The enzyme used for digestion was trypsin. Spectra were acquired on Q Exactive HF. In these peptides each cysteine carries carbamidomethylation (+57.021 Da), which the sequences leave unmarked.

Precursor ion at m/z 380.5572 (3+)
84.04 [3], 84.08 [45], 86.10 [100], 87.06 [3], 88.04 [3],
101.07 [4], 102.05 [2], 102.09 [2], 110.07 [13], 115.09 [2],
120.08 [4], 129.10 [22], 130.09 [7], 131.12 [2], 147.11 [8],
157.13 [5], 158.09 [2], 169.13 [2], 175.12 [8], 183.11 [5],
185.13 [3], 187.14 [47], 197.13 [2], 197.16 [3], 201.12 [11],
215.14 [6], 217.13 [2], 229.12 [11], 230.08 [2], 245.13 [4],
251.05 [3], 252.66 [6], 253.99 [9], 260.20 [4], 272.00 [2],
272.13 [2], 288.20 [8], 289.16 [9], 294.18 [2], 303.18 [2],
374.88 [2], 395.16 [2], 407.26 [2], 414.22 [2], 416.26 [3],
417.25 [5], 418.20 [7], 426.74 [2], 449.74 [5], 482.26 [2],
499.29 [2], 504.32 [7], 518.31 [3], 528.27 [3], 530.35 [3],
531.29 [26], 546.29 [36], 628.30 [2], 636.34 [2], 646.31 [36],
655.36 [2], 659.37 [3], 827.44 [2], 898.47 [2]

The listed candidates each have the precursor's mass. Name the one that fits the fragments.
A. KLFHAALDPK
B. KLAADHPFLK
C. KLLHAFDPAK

Choice B (KLAADHPFLK). A count of matched b and y ions gives 3 for A, 11 for B and 3 for C.

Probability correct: 0.99
Matched peaks: 84.08 immonium K-NH3, 86.10 immonium L/I, 88.04 immonium D, 110.07 immonium H, 120.08 immonium F, 129.10 y1-H2O, 130.09 y1-NH3, 147.11 y1, 252.66 y4++, 260.20 y2, 374.88 prec-NH3+++, 395.16 int. AADH, 407.26 y3, 414.22 y7++, 449.74 y8++, 482.26 b5-NH3, 499.29 b5, 504.32 y4, 636.34 b6, 827.44 y7, 898.47 y8